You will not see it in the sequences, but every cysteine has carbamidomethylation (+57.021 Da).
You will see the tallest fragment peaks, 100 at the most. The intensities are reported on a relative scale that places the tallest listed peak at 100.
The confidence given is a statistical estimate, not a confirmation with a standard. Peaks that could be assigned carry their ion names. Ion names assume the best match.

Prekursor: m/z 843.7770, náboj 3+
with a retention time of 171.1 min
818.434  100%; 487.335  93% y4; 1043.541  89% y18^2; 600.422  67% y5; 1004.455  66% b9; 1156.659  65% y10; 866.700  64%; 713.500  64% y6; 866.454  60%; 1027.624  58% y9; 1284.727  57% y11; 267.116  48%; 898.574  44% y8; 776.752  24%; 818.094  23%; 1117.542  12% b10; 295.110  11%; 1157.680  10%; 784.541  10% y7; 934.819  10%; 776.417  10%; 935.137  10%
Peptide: SDLKTESQDLQQEENALIALRK (99%)
Mods: none
Calculated mass: 2528.3082 Da
Error: +0.4 ppm
Intensity explained: 63%
Cleavages seen: 11 of 21
Protein match: Lysine--tRNA ligase (lysS, Q88MS3)
Order taken from the database: S1-K4, T5-D9, A19-K22

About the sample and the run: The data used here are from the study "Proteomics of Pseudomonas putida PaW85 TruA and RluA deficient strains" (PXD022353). Sample from Pseudomonas putida KT2440. The sample: strain: PaW85 (KT2440 isogenic); material: whole cells; genotype: truA deletion; medium: M9 glucose + casamino acids; time: mid-log phase. Proteolysis: trypsin. The mass spectrometer used for acquisition was LTQ Orbitrap XL.